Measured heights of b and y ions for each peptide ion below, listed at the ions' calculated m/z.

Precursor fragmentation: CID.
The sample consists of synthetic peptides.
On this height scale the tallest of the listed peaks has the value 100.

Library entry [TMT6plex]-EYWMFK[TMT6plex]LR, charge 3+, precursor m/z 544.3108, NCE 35
175.1190 9 y1
288.2030 2 y2
359.2128 11 b1
396.7683 4 y4^2+
462.2885 4 y5^2+
522.2761 22 b2
555.3282 7 y6^2+
636.8599 48 y7^2+
645.4609 4 y3
672.3647 100 b6^2+
708.3555 24 b3
728.9068 61 b7^2+
792.5293 4 y4
839.3959 15 b4
923.5698 2 y5
986.4644 4 b5

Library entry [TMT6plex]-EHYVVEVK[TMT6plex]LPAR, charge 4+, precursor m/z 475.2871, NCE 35
248.6395 4 b2^2+
330.1712 25 b3^2+
343.2088 4 y3
359.2128 2 b1
379.7054 16 b4^2+
380.9149 9 y8^3+
407.2790 4 y5^2+
429.2396 5 b5^2+
456.2929 12 y4
481.6184 5 b8^3+
493.7609 4 b6^2+
496.2717 29 b2
519.3131 1 b9^3+
521.3345 21 y7^2+
551.6641 1 b10^3+
570.8687 100 y8^2+
575.3431 1 b11^3+
620.4030 34 y9^2+
659.3350 8 b3
701.9346 5 y10^2+
758.4034 3 b4

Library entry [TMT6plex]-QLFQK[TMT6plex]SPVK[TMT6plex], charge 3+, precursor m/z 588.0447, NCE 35
286.7021 2 y3^2+
330.2181 10 y4^2+
358.2288 30 b1
376.2757 35 y1
471.3128 17 b2
475.3441 5 y2
508.8470 42 y5^2+
552.3525 100 b5^2+
572.3969 90 y3
595.8685 51 b6^2+
618.3813 13 b3
644.3949 3 b7^2+
646.4105 52 y7^2+
659.4290 39 y4
693.9291 13 b8^2+
702.9526 53 y8^2+
746.4398 17 b4
1016.6868 7 y5
1103.6978 2 b5
1190.7297 4 b6

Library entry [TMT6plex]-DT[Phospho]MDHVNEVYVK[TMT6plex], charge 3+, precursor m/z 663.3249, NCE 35
345.1971 10 b1
376.2757 42 y1
433.7629 2 y5^2+
455.1724 38 b5^2+
475.3441 45 y2
490.7843 14 y6^2+
504.7066 13 b6^2+
526.2112 9 b2
540.3185 2 y7^2+
561.7281 21 b7^2+
608.8480 14 y8^2+
626.2493 63 b8^2+
638.4075 100 y3
657.2516 7 b3
675.7836 64 b9^2+
731.8817 16 y10^2+
737.4759 24 y4
757.3152 49 b10^2+
772.2786 9 b4
806.8494 21 b11^2+
822.3887 3 y11^2+
866.5185 13 y5
909.3375 13 b5
980.5614 21 y6
1008.4059 7 b6
1079.6299 4 y7

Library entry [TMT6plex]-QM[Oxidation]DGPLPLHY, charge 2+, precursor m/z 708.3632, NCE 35
319.1401 32 y2
358.2288 2 b1
432.2242 3 y3
505.2642 2 b2
529.2769 57 y4
617.8262 90 b9^2+
620.2911 75 b3
642.3610 2 y5
677.3126 71 b4
739.4138 2 y6
774.3654 1 b5
796.4352 64 y7
887.4494 100 b6
911.4622 1 y8
984.5022 2 b7
1058.4976 1 y9
1097.5863 61 b8

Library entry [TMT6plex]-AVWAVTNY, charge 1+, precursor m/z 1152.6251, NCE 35
400.2757 21 b2
586.3550 36 b3
657.3922 78 b4
753.3566 2 y6
756.4606 100 b5
857.5082 52 b6
971.5512 57 b7

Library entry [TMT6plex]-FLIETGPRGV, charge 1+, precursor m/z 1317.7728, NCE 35
377.2386 3 b1
428.2616 1 y4
485.2831 2 y5
490.3227 13 b2
586.3307 28 y6
603.4067 19 b3
715.3734 3 y7
732.4493 26 b4
828.4574 3 y8
833.4970 16 b5
890.5185 13 b6
941.5414 6 y9
987.5712 2 b7
1143.6724 100 b8
1200.6938 34 b9

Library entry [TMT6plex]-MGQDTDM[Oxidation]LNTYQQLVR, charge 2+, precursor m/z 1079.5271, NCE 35
661.3177 62 b4
877.3923 100 b6
907.4996 12 y7
1021.5425 25 y8
1281.6620 38 y10
1497.7366 25 y12

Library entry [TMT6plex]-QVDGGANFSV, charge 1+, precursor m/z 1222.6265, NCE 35
358.2288 7 b1
457.2972 12 b2
572.3242 100 b3
629.3456 8 b4
686.3671 17 b5
757.4042 25 b6
865.4050 3 y9
871.4471 50 b7
1018.5155 65 b8
1105.5476 44 b9

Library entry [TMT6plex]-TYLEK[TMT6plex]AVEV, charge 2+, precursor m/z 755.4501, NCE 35
331.2179 4 b1
494.2812 5 b2
547.3365 18 b5^2+
582.8551 57 b6^2+
607.3653 7 b3
632.3893 57 b7^2+
696.9106 100 b8^2+
736.4079 12 b4
774.4922 10 y5
903.5349 7 y6
1016.6190 7 y7
1164.7029 2 b6
1179.6823 9 y8
1263.7712 1 b7

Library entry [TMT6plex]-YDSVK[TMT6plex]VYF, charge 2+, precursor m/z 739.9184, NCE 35
329.1496 1 y2
393.2336 13 b1
508.2605 75 b2
526.3130 77 b5^2+
575.8472 95 b6^2+
595.2925 10 b3
657.3789 100 b7^2+
694.3609 11 b4
785.4759 15 y4
884.5443 8 y5
971.5764 68 y6
1051.6188 3 b5
1086.6033 20 y7
1150.6873 2 b6

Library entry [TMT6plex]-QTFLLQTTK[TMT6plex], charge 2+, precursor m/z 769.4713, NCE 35
358.2288 42 b1
376.2757 33 y1
459.2765 31 b2
477.3234 37 y2
578.3711 82 y3
590.8606 1 y8^2+
606.3448 58 b3
706.4297 72 y4
719.4290 100 b4
819.5137 87 y5
832.5130 73 b5
932.5978 61 y6
960.5716 55 b6
1061.6193 22 b7
1079.6663 43 y7
1162.6670 14 b8
1180.7139 72 y8

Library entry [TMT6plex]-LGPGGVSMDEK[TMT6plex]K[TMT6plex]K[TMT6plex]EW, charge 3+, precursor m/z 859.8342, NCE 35
343.2543 10 b1
400.2757 10 b2
497.3285 1 b3
524.8314 1 y4^2+
554.3500 3 b4
611.3714 5 b5
691.3976 8 y3
703.4603 43 y5^2+
710.4398 7 b6
765.4235 8 b11^2+
767.9816 99 y6^2+
797.4719 59 b7
825.4951 11 y7^2+
891.0154 5 y8^2+
928.5123 3 b8
934.5314 12 y9^2+
944.0525 8 b12^2+
984.0656 7 y10^2+
1012.5763 7 y11^2+
1041.0870 15 y12^2+
1043.5393 59 b9
1048.6555 4 y4
1089.6134 31 y13^2+
1118.1241 100 y14^2+
1172.5819 9 b10
1187.2028 2 b14^2+
1405.9135 2 y5
1534.9561 3 y6

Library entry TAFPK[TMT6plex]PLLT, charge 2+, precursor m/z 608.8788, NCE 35
173.0921 1 b2
233.1496 2 y2
320.1605 12 b3
387.7392 1 b5^2+
400.7758 2 y5^2+
417.2133 1 b4
436.2656 4 b6^2+
443.2864 29 y4
449.3022 95 y6^2+
492.8076 25 b7^2+
522.8364 59 y7^2+
549.3497 100 b8^2+
558.3549 6 y8^2+
774.4711 29 b5
800.5443 3 y5
897.5970 54 y6
984.6080 4 b7
1044.6655 4 y7